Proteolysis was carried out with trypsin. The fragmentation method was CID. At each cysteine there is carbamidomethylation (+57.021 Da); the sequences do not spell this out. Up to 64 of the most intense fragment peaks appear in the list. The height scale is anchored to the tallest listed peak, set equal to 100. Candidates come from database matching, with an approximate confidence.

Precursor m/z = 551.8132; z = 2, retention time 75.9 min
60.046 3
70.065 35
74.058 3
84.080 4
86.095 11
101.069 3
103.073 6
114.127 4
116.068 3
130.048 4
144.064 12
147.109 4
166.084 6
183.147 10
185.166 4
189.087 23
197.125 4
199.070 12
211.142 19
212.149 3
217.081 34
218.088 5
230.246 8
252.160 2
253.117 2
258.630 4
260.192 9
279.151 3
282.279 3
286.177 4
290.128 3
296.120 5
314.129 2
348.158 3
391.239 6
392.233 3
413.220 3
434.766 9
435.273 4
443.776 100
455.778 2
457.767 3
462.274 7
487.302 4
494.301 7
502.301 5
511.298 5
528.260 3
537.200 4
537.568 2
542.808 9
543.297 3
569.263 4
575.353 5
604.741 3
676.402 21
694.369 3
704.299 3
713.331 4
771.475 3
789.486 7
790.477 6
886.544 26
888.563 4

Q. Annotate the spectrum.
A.
147.11	y1
260.19	y2
391.24	y3
462.27	y4
575.35	y5
676.40	y6
789.49	y7
886.54	y8
443.78	y8++
494.30	y9++
217.08	b2
314.13	b3
528.26	b5
771.48	y7-H2O
434.77	y8-H2O++
199.07	b2-H2O
296.12	b3-H2O
694.37	b7-H2O
189.09	a2
542.81	parent-H2O++
543.30	parent-NH3++
183.15	PL-CO internal
211.14	PL internal
286.18	TLA internal
70.07	immonium P
74.06	immonium T
84.08	immonium K-NH3
86.10	immonium L/I

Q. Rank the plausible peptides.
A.
1. DTPLTLAMIK (confident, 99%)